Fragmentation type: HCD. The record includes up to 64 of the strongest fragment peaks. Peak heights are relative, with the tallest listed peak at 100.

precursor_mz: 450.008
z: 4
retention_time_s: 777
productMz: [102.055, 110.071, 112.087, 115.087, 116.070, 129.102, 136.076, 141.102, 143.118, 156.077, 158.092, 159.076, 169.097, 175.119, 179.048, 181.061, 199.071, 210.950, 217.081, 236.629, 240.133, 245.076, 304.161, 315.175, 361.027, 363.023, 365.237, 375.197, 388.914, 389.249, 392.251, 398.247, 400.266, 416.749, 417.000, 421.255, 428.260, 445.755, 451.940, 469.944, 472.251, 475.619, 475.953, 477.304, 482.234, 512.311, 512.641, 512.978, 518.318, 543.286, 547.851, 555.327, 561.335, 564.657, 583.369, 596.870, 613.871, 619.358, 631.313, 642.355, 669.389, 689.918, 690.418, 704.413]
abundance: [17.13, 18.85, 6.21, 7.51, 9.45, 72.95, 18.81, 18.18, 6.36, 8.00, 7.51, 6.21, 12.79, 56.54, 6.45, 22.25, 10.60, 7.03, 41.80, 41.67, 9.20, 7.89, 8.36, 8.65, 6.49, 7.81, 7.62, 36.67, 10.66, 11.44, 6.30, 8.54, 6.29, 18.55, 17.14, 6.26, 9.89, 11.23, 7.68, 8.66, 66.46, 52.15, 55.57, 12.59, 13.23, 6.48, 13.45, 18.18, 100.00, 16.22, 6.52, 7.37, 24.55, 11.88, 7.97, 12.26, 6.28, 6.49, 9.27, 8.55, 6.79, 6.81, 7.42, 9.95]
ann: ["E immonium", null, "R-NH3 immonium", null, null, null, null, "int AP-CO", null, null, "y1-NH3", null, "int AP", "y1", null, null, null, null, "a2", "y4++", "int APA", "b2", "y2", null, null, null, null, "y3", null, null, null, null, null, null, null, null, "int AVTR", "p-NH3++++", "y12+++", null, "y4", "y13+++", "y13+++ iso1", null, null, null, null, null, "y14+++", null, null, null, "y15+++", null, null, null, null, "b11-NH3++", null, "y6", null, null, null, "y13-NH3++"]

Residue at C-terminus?
Arginine, i.e. R.

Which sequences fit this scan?
1. DEKAVTRRAKVAPAER 99%